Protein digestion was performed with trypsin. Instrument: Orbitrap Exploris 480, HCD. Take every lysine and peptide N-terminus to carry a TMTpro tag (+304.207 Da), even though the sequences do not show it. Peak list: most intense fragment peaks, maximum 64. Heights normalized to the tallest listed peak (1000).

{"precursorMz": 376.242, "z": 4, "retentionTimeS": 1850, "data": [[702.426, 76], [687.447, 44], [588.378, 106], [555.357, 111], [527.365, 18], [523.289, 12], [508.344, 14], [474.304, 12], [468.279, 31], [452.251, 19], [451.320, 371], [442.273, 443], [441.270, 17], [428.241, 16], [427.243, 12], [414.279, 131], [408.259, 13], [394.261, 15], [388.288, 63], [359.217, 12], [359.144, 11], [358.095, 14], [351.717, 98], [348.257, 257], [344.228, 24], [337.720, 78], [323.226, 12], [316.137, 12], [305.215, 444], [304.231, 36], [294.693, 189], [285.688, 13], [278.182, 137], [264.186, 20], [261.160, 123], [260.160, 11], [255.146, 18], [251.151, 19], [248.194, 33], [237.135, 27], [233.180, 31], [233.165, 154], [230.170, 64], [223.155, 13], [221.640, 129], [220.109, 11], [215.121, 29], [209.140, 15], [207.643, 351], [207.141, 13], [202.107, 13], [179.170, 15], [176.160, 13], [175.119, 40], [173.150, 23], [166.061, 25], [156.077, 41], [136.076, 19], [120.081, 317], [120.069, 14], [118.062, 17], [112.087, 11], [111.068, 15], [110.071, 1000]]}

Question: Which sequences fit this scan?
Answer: HLFIVHK
Est. probability: 0.99

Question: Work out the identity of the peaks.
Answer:
* 110.07 = imm H
* 120.08 = imm F
* 209.14 = internal-VH-28
* 221.64 = b1(2+)
* 233.17 = internal-LF-28
* 237.14 = internal-VH
* 261.16 = internal-LF
* 278.18 = b2(2+)
* 294.69 = y2(2+)
* 305.22 = intact tag
* 344.23 = y3(2+)
* 351.72 = b3(2+)
* 408.26 = b4(2+)
* 414.28 = a1
* 442.27 = b1
* 451.32 = y1
* 474.30 = y5(2+)
* 527.37 = a2
* 555.36 = b2
* 588.38 = y2
* 687.45 = y3
* 702.43 = b3

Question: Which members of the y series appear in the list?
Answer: y1, y2, y3 and y5.